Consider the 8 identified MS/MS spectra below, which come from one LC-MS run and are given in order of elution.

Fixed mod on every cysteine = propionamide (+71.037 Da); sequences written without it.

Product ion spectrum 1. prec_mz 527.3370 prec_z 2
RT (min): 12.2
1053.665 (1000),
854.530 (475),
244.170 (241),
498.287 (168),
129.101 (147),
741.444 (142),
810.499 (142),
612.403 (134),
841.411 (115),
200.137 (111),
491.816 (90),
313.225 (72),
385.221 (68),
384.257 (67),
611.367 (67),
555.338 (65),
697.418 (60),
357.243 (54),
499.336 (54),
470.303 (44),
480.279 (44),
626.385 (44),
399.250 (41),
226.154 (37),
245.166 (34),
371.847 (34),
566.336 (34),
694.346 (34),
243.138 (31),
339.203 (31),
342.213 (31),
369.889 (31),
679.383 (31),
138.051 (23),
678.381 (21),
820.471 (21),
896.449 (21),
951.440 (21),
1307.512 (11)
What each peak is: [(129.101, "y1-H2O"), (200.137, "b2"), (226.154, "y2-H2O"), (313.225, "b3"), (357.243, "y3"), (491.816, "y9 2+"), (555.338, "b5"), (612.403, "y6"), (626.385, "b6"), (697.418, "b7"), (741.444, "y7"), (810.499, "b8"), (854.530, "y8"), (1053.665, "precursor")]
Best candidate: AKLELAAIPK, secure
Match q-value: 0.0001
Protein: Titin (A0A8P4FY84)

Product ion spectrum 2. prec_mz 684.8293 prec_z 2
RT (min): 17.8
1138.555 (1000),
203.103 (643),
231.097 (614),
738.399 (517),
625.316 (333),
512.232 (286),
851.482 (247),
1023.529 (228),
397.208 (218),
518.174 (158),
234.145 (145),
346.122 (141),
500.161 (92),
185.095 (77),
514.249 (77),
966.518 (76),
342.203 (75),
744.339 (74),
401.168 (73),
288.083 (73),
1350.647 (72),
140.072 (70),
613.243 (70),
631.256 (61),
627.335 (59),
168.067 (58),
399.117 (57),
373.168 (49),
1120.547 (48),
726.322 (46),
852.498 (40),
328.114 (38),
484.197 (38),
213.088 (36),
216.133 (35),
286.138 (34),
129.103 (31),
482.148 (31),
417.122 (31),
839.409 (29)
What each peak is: [(129.103, "y1-H2O"), (203.103, "a2"), (213.088, "b2-H2O"), (216.133, "y2-H2O"), (231.097, "b2"), (234.145, "y2"), (286.138, "int. GDI"), (288.083, "int. DGD"), (328.114, "b3-H2O"), (342.203, "int. DIL"), (346.122, "b3"), (397.208, "y3"), (401.168, "int. DGDI"), (417.122, "int. EDGD"), (500.161, "b5-H2O"), (512.232, "y4"), (518.174, "b5"), (613.243, "b6-H2O"), (625.316, "y5"), (631.256, "b6"), (726.322, "b7-H2O"), (738.399, "y6"), (744.339, "b7"), (839.409, "b8-H2O"), (851.482, "y7"), (966.518, "y8"), (1023.529, "y9"), (1120.547, "y10-H2O"), (1138.555, "y10")]
Best candidate: TEDGDILLDYSK, secure
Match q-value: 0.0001

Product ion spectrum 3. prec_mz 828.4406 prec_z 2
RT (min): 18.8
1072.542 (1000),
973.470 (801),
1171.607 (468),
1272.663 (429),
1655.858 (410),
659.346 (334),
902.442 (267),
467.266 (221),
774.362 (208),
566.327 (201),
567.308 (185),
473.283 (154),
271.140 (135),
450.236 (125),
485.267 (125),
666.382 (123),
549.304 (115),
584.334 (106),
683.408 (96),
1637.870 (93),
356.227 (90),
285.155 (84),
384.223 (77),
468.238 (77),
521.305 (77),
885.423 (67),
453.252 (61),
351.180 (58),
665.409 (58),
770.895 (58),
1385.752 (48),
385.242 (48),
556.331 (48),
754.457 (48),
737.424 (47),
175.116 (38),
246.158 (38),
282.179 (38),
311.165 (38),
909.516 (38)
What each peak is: [(175.116, "y1"), (246.158, "y2"), (271.140, "b3"), (285.155, "int. GNL"), (356.227, "a4"), (384.223, "b4"), (467.266, "b5-H2O"), (468.238, "b5-NH3"), (473.283, "y4"), (485.267, "b5"), (566.327, "b6-H2O"), (567.308, "b6-NH3"), (584.334, "b6"), (659.346, "y6"), (665.409, "b7-H2O"), (666.382, "b7-NH3"), (683.408, "b7"), (737.424, "b8-NH3"), (754.457, "b8"), (774.362, "y7"), (885.423, "y8-NH3"), (902.442, "y8"), (973.470, "y9"), (1072.542, "y10"), (1171.607, "y11"), (1272.663, "y12"), (1385.752, "y13")]
Best candidate: VGNLTVVAQDGENLAR, secure
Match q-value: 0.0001

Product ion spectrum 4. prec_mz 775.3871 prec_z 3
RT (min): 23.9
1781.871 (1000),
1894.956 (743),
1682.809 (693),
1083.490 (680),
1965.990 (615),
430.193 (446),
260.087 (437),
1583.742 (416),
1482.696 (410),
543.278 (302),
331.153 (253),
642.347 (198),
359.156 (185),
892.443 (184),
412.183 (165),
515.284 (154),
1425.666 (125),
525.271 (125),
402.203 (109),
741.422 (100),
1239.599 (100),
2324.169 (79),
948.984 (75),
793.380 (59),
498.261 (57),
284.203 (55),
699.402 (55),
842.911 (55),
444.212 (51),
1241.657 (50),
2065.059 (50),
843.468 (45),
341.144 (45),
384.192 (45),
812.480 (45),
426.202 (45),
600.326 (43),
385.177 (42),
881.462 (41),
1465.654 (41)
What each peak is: [(260.087, "b3"), (341.144, "b4-H2O"), (359.156, "b4"), (412.183, "b5-H2O"), (430.193, "b5"), (515.284, "a6"), (525.271, "b6-H2O"), (543.278, "b6"), (642.347, "b7"), (741.422, "b8"), (881.462, "b10-H2O"), (1083.490, "y10"), (1239.599, "y11"), (1241.657, "b12"), (1425.666, "y12"), (1465.654, "y13-NH3"), (1482.696, "y13"), (1583.742, "y14"), (1682.809, "y15"), (1781.871, "y16"), (1894.956, "y17"), (1965.990, "y18"), (2065.059, "y19")]
Best candidate: SGDVAIVVTGWRPGSGYTNTMR, probable
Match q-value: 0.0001

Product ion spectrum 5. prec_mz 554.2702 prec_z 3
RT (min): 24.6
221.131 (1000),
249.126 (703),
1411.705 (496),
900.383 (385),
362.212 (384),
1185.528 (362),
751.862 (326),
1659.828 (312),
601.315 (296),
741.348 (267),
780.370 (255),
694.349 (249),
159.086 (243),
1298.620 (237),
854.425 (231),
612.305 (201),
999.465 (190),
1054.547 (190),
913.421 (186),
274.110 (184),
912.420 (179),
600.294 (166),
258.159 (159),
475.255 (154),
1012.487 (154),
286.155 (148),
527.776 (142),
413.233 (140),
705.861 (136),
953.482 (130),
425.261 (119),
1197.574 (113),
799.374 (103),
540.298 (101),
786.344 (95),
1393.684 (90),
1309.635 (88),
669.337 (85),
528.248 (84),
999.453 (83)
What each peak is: [(527.776, "y8 2+"), (601.315, "y9 2+"), (612.305, "y4"), (694.349, "y10 2+"), (741.348, "y5"), (751.862, "y11 2+"), (780.370, "y12 2+"), (854.425, "y6"), (953.482, "y7"), (1054.547, "y8")]
Best candidate: TGDWFTVLEHYHR, secure
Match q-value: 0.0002

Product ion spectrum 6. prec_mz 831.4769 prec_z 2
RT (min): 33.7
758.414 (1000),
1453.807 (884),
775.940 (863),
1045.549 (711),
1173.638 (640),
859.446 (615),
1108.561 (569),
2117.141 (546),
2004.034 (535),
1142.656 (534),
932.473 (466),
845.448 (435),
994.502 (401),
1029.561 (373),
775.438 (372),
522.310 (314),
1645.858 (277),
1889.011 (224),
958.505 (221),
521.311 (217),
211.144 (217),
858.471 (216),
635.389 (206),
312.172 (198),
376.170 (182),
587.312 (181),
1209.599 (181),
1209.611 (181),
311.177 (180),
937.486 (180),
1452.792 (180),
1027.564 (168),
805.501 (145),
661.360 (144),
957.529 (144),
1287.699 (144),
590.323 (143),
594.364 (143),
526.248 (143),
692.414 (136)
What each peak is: [(211.144, "b2"), (521.311, "b5"), (858.471, "y8"), (957.529, "y9")]
Best candidate: LPPNVLAVPDLAESVK, probable
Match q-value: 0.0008

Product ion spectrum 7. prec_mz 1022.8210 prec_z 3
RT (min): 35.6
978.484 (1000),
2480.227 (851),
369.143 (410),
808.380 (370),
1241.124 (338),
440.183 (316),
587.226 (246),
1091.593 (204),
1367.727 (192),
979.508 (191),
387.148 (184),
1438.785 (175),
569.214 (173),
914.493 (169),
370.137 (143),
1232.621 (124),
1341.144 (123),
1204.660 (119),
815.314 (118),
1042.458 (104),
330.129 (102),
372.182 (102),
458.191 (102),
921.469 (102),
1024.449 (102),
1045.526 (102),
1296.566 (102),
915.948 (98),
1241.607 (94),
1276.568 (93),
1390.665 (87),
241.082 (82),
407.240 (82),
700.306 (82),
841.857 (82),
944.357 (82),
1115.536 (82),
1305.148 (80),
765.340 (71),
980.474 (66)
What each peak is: [(241.082, "b2-H2O"), (330.129, "int. EEA"), (369.143, "b3-H2O"), (387.148, "b3"), (407.240, "y3"), (440.183, "b4-H2O"), (458.191, "b4"), (569.214, "b5-H2O"), (587.226, "b5"), (808.380, "y7"), (841.857, "b16-NH3 2+"), (914.493, "y9-CH4SO"), (921.469, "y8"), (978.484, "y9"), (1091.593, "y10"), (1204.660, "y11"), (1305.148, "y24 2+"), (1367.727, "y12"), (1438.785, "y13"), (2480.227, "y23")]
Best candidate: EEQAEPDGTEEADKVAYLLGLNSAEM[Oxidation]LK, probable
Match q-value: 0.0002

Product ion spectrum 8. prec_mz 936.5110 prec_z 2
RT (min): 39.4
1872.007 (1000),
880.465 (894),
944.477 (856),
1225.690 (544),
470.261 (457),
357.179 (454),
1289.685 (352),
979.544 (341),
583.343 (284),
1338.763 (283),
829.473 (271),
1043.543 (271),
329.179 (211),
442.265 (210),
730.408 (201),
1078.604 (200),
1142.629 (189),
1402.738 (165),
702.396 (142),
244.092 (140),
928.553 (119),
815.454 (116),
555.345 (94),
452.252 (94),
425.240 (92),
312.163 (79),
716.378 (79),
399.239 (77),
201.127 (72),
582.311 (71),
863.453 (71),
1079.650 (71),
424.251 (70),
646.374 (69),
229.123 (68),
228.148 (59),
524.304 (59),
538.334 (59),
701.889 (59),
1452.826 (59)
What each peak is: [(244.092, "b3"), (357.179, "b4"), (442.265, "a5"), (452.252, "b5-H2O"), (470.261, "b5"), (582.311, "y4"), (583.343, "b6"), (701.889, "y11 2+"), (730.408, "b7"), (829.473, "b8"), (928.553, "b9"), (944.477, "y7"), (979.544, "y8-CH4SO"), (1043.543, "y8"), (1142.629, "y9"), (1225.690, "y10-CH4SO"), (1289.685, "y10"), (1338.763, "y11-CH4SO")]
Best candidate: GADILIFVVPHQFIM[Oxidation]R, secure
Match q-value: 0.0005

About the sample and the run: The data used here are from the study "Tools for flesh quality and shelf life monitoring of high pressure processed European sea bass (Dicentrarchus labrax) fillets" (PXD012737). Species sampled: Dicentrarchus labrax. The study tests how high pressure processing (600 MPa, 25 °C, 5 min) affects the quality and shelf life of European sea bass fillets stored at 2 °C, compared with unprocessed control fillets. Label-free SWATH-MS proteomics was run on pooled myofibrillar and sarcoplasmic protein extracts from control and processed fillets after short-term and long-term storage. Conditions of this sample: run type: pooled QC. Digestion was done with trypsin. Which instrument? TripleTOF 5600.